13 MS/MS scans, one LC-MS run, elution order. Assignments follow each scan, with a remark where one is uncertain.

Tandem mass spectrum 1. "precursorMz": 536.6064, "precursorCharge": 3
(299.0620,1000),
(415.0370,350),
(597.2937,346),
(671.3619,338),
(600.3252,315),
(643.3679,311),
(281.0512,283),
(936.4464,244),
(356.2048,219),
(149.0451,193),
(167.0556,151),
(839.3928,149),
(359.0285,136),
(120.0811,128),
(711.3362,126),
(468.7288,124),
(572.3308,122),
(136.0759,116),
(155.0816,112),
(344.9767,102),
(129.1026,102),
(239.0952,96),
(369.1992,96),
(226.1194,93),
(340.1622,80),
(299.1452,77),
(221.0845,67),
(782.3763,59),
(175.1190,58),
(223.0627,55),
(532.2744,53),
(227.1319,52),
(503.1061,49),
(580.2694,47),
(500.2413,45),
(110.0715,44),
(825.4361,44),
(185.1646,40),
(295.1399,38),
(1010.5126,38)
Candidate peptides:
1. RAGAPFAPGANPMHGR picked at isotope +1 0.99
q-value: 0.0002
Protein: Formate acetyltransferase (plfB, Q189V5)
Order not fixed by the main ion series: R1-A4, H14-G15
What each peak is:
immonium H: 110.0715
immonium F: 120.0811
PG internal: 155.0816
y1: 175.1190
GAP internal: 226.1194
b5(2+): 227.1319
PGAN internal: 340.1622
b4: 356.2048
y3: 369.1992
y9(2+): 468.7288
y4: 500.2413
a6: 572.3308
y5-17: 580.2694
y5: 597.2937
b6: 600.3252
a7: 643.3679
b7: 671.3619
y6: 711.3362
y7: 782.3763
b9: 825.4361
y8: 839.3928
y9: 936.4464
b11: 1010.5126

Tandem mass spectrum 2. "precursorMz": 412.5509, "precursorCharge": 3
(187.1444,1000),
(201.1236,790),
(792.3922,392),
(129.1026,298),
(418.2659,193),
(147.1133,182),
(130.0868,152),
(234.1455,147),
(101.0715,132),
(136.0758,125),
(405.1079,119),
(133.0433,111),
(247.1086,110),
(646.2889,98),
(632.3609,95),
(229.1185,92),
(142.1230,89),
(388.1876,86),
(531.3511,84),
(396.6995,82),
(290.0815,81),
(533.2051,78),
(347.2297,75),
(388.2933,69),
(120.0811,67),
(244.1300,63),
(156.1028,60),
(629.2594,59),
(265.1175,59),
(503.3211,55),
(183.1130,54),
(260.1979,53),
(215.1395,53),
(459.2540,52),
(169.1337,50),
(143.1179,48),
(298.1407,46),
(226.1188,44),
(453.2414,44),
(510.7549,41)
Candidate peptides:
1. TIDIC[Carbamidomethyl]EDKIK picked at isotope +1 0.99
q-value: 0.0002
Protein: Sirohydrochlorin cobaltochelatase (cbiK, Q180S2)
Order not fixed by the main ion series: T1-I2
What each peak is:
y1-18: 129.1026
y1-17: 130.0868
immonium C(cam): 133.0433
y1: 147.1133
a2: 187.1444
ID-28 internal: 201.1236
b2: 215.1395
ID internal: 229.1185
DK internal: 244.1300
y2: 260.1979
C[Carbamidomethyl]E internal: 290.0815
y6-17(2+): 388.1876
y3: 388.2933
y6(2+): 396.6995
C[Carbamidomethyl]ED internal: 405.1079
y7(2+): 453.2414
y4: 503.3211
y8(2+): 510.7549
C[Carbamidomethyl]EDK internal: 533.2051
y5: 632.3609
y6: 792.3922

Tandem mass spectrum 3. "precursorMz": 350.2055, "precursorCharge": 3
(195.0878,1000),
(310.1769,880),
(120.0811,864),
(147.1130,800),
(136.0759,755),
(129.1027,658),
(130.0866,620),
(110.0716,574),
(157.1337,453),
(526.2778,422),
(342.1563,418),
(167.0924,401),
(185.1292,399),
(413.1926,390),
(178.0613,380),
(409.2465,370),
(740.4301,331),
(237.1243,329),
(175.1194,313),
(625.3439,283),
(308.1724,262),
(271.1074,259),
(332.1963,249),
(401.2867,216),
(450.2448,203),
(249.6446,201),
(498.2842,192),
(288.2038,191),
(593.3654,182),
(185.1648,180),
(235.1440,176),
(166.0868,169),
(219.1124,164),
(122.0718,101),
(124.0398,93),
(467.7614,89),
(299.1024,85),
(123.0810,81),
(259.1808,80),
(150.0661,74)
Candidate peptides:
1. IGHFAIVYK picked at isotope +1 0.99
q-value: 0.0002
Protein: Acyl-CoA N-acyltransferase (CD630_19510, Q187R1)
Order not fixed by the main ion series: G2-H3
What each peak is:
immonium H: 110.0716
immonium F: 120.0811
y1-18: 129.1027
y1-17: 130.0866
immonium Y: 136.0759
y1: 147.1130
AI-28 internal: 157.1337
GH-28 internal: 167.0924
AI internal: 185.1292
GH internal: 195.0878
FA internal: 219.1124
b3: 308.1724
y2: 310.1769
FAI internal: 332.1963
GHF internal: 342.1563
y3: 409.2465
GHFA internal: 413.1926
y8(2+): 467.7614
a5: 498.2842
b5: 526.2778
y5: 593.3654
y6: 740.4301

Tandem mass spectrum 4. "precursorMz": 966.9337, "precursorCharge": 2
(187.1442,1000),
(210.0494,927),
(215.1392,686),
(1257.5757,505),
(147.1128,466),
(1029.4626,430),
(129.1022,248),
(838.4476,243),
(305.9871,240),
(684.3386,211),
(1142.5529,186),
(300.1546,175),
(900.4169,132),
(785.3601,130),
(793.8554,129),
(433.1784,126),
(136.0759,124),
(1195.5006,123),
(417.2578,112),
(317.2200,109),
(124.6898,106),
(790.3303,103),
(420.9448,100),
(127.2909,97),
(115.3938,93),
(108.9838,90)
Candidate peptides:
1. TLMDDVDIESEHNQGTK picked at isotope +1 0.99
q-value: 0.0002
Protein: Serine-protein kinase RsbW (rsbW, Q18C93)
Order not fixed by the main ion series: T1-L2, D4-V6, S10-E11, H12-T16
What each peak is:
y1-18: 129.1022
y1: 147.1128
a2: 187.1442
b2: 215.1392
y6: 684.3386
b7: 790.3303
y14(2+): 793.8554
y8: 900.4169
y9: 1029.4626
y10: 1142.5529
y11: 1257.5757

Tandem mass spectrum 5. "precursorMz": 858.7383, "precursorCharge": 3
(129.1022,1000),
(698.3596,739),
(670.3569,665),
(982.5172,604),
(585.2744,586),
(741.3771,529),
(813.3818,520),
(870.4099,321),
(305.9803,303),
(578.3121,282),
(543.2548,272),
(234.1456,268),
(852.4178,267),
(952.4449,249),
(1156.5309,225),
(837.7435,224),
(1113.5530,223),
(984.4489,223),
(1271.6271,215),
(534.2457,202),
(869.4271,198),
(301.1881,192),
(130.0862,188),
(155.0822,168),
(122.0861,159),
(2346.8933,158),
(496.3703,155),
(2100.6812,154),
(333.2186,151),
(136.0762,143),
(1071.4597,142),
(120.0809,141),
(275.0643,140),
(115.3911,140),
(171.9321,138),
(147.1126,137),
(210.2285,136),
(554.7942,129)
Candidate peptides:
1. RENANIN[Deamidated]GNTAM[Oxidation]GTMLQYGSTVSK 0.99
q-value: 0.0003
Protein: Anaerobic ribonucleoside triphosphate reductase (nrdD, Q18CJ6)
Order not fixed by the main ion series: R1-N5, G13-T14, G19-T21
What each peak is:
y1-18: 129.1022
y1-17: 130.0862
immonium Y: 136.0762
y1: 147.1126
y2: 234.1456
y3: 333.2186
b10-18(2+): 534.2457
b10(2+): 543.2548
y6: 578.3121
b5: 585.2744
b6: 698.3596
y7: 741.3771
b7: 813.3818
y8-17: 852.4178
y8: 869.4271
b8: 870.4099
y9: 982.5172
b9: 984.4489
y10: 1113.5530
b11: 1156.5309
y12: 1271.6271

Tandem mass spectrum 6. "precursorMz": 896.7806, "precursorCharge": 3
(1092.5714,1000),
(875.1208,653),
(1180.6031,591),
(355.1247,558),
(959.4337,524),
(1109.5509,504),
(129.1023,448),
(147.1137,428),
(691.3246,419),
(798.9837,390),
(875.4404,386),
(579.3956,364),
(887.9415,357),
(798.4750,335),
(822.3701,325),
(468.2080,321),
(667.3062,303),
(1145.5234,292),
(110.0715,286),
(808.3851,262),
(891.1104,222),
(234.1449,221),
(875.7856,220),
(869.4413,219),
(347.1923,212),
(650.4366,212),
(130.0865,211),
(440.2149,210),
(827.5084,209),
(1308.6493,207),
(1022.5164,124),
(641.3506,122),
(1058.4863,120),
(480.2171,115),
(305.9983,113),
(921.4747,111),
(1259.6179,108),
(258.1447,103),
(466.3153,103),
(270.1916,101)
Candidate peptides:
1. RIPVIAGTGSNNTM[Oxidation]LSVHMSQEAEK picked at isotope +2 0.98
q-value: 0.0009
Protein: 4-hydroxy-tetrahydrodipicolinate synthase (dapA2, Q17ZW8)
Order not fixed by the main ion series: R1-I2, P3-V4, G7-T13, M14-L15, S20-E22, A23-E24
What each peak is:
immonium H: 110.0715
y1-18: 129.1023
y1-17: 130.0865
y1: 147.1137
y2-18: 258.1447
b2: 270.1916
y3: 347.1923
b4: 466.3153
y8(2+): 480.2171
b5: 579.3956
b13(2+): 641.3506
b6: 650.4366
y6: 691.3246
y7: 822.3701
y8: 959.4337
y9: 1058.4863
y10: 1145.5234

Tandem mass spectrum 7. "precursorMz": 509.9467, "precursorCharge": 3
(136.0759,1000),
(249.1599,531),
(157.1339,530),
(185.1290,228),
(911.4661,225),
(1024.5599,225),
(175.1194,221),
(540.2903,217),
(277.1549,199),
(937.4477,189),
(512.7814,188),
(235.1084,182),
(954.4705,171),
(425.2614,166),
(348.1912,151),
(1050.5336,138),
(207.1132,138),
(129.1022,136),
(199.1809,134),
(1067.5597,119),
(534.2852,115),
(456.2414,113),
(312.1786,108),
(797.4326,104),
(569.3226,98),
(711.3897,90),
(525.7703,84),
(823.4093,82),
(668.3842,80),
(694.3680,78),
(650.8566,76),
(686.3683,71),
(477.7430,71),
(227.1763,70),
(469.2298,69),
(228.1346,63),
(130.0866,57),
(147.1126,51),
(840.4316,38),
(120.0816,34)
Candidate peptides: unassigned

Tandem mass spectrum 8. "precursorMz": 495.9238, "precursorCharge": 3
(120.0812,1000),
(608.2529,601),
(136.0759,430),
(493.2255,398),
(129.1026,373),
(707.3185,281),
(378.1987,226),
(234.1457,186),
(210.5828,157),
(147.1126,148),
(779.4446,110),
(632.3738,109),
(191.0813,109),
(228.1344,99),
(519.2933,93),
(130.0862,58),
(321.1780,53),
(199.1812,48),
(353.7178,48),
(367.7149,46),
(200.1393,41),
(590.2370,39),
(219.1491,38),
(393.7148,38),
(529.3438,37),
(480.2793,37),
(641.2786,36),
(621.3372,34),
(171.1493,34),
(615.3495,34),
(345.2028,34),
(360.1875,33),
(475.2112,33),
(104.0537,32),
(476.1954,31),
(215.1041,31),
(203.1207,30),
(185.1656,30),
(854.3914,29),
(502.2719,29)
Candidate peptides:
1. YKINLFVDN[Deamidated]GSSK 0.99
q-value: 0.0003
Protein: endopeptidase La (CD630_05640, Q189A7)
Order not fixed by the main ion series: Y1-N4
What each peak is:
immonium F: 120.0812
y1-18: 129.1026
y1-17: 130.0862
immonium Y: 136.0759
y1: 147.1126
IN-28 internal: 200.1393
VD internal: 215.1041
IN internal: 228.1344
y2: 234.1457
y3: 321.1780
y4-18: 360.1875
y4: 378.1987
y5-18: 475.2112
y5-17: 476.1954
y5: 493.2255
b4-17: 502.2719
b4: 519.2933
y6-18: 590.2370
y6: 608.2529
b5-17: 615.3495
b5: 632.3738
y7: 707.3185
b6: 779.4446
y8: 854.3914

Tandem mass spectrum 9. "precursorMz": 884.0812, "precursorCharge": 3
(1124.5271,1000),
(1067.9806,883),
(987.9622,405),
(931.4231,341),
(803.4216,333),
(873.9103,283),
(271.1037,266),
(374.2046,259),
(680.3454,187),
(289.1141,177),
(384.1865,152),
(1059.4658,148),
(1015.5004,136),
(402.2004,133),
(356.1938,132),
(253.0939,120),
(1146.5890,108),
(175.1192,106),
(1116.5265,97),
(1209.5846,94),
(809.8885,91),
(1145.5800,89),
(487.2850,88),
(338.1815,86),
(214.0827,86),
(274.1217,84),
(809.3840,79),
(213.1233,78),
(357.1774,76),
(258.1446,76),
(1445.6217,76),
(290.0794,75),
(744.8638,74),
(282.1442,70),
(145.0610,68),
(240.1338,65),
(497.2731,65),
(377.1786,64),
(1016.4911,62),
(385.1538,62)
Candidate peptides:
1. GSSGILC[Carbamidomethyl]LDEEESRTPDIQNC[Carbamidomethyl]LR picked at isotope +1 0.99
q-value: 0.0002
Protein: Ion-translocating oxidoreductase complex subunit C (rnfC, Q18AZ5)
Order not fixed by the main ion series: G1-S2, S13-T15, P16-D17, I18-L22
What each peak is:
b2: 145.0610
y1: 175.1192
b3-18: 214.0827
SGI-18 internal: 240.1338
SGI internal: 258.1446
b4-18: 271.1037
LC[Carbamidomethyl] internal: 274.1217
b4: 289.1141
IQN internal: 356.1938
DIQ internal: 357.1774
a5: 374.2046
b5-18: 384.1865
b5: 402.2004
b6-18: 497.2731
y11(2+): 680.3454
y12(2+): 744.8638
y6: 803.4216
y13(2+): 809.3840
y13(2+) isotope: 809.8885
y14(2+): 873.9103
y15(2+): 931.4231
y16(2+): 987.9622
y8: 1015.5004
y17-17(2+): 1059.4658
y17(2+): 1067.9806
y18(2+): 1124.5271
y20(2+): 1209.5846

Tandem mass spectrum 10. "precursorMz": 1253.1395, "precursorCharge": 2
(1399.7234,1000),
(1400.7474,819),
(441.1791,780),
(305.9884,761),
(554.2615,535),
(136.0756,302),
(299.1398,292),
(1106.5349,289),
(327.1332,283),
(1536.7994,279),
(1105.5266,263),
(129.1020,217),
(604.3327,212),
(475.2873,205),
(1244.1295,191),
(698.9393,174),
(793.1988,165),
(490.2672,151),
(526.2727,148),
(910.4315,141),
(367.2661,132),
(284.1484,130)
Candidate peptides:
1. YYNLVTDVHPDEVNKIESQLK picked at isotope +1 0.90
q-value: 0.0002
Protein: Tyrosine--tRNA ligase (tyrS, Q18C40)
Order not fixed by the main ion series: V5-V8, P10-I16, S18-K21
What each peak is:
y1-18: 129.1020
immonium Y: 136.0756
a2: 299.1398
b2: 327.1332
b3: 441.1791
y4: 475.2873
YNLV internal: 490.2672
b4: 554.2615
y5: 604.3327
b9: 1105.5266
b9 isotope: 1106.5349
p-17(2+): 1244.1295
y12: 1399.7234
y13: 1536.7994

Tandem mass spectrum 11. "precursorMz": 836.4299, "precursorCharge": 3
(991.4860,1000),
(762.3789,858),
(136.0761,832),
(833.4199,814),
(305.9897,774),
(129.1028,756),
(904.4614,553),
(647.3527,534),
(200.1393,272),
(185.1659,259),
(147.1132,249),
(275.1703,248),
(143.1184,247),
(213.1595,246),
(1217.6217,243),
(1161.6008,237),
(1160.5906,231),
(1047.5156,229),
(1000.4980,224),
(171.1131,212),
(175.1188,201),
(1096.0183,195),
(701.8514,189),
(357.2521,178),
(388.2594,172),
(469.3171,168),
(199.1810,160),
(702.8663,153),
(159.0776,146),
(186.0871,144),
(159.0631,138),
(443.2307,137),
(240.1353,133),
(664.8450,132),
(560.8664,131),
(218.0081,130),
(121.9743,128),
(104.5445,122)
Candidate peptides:
1. KVAGIDMSTGSLGQGLSAAN[Deamidated]GMALAGK picked at isotope +1 0.90
Protein: Transketolase, N-terminal (Sedoheptulose-7-phosphate:D-glyceraldehyde-3-phosphate glycolaldehydetransferase) (tkt1, Q185J6)
Order not fixed by the main ion series: K1-I5, D6-S11, G21-A23, A25-G26
What each peak is:
y1-18: 129.1028
VA-28 internal: 143.1184
y1: 147.1132
TG internal: 159.0776
VA internal: 171.1131
GQ internal: 186.0871
y3: 275.1703
y4: 388.2594
b9-18(2+): 443.2307
b5: 469.3171
y7: 647.3527
y15-18(2+): 664.8450
b15(2+): 701.8514
y8: 762.3789
y9: 833.4199
y10: 904.4614
y11: 991.4860
b11: 1047.5156
y24-17(2+): 1096.0183
b12: 1160.5906
y13: 1161.6008
b13: 1217.6217

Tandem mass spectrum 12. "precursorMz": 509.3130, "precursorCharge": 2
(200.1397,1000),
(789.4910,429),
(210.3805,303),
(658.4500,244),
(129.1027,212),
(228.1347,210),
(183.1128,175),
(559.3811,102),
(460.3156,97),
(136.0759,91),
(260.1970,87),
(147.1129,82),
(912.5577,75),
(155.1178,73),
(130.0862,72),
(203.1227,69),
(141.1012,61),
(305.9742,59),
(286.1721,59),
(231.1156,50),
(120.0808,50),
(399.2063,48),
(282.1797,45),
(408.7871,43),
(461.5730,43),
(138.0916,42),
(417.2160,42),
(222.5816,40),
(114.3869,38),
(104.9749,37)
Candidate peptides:
1. NLMVVSLLK picked at isotope +1 0.99
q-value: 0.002
Protein: Hypoxanthine phosphoribosyltransferase (hpt1, Q17ZX6)
Order not fixed by the main ion series: N1-L2, S6-L7
What each peak is:
y1-18: 129.1027
y1-17: 130.0862
y1: 147.1129
a2: 200.1397
MV-28 internal: 203.1227
b2: 228.1347
MV internal: 231.1156
y2: 260.1970
MVVS internal: 417.2160
y4: 460.3156
y5: 559.3811
y6: 658.4500
y7: 789.4910

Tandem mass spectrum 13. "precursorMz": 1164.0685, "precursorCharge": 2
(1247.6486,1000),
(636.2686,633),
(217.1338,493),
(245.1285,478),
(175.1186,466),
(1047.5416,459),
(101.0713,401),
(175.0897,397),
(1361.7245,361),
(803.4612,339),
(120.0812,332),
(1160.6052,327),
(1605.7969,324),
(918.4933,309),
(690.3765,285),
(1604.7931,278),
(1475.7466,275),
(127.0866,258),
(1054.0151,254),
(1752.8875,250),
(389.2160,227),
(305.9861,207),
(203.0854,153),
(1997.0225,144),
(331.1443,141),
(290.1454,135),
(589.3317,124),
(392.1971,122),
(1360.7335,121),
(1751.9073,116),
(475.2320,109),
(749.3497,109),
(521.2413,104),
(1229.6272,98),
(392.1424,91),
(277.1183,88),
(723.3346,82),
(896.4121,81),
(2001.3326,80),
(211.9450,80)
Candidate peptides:
1. AMQPFFEDISLEDLTTVVDR picked at isotope +1 0.99
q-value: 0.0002
Order not fixed by the main ion series: A1-M2, P4-F6, T16-V17
What each peak is:
immonium Q: 101.0713
immonium F: 120.0812
a2: 175.0897
y1: 175.1186
b2: 203.0854
PF-28 internal: 217.1338
PF internal: 245.1285
FE internal: 277.1183
y2: 290.1454
b3: 331.1443
y3: 389.2160
FED internal: 392.1424
PFF internal: 392.1971
PFFE internal: 521.2413
y5: 589.3317
PFFED internal: 636.2686
y6: 690.3765
PFFEDI internal: 749.3497
y7: 803.4612
y8: 918.4933
y9: 1047.5416
y18-17(2+): 1054.0151
y10: 1160.6052
y11-18: 1229.6272
y11: 1247.6486
y12: 1360.7335
y13: 1475.7466
y14: 1604.7931
y14 isotope: 1605.7969

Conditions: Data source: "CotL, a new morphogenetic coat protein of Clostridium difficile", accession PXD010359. Species of origin: Clostridioides difficile 630. Sample conditions: strain: 630; material: spores; extract: total spore proteins, urea 8 M. The peptides come from proteins digested with trypsin. Tandem mass spectra were obtained on Q Exactive HF by means of HCD fragmentation.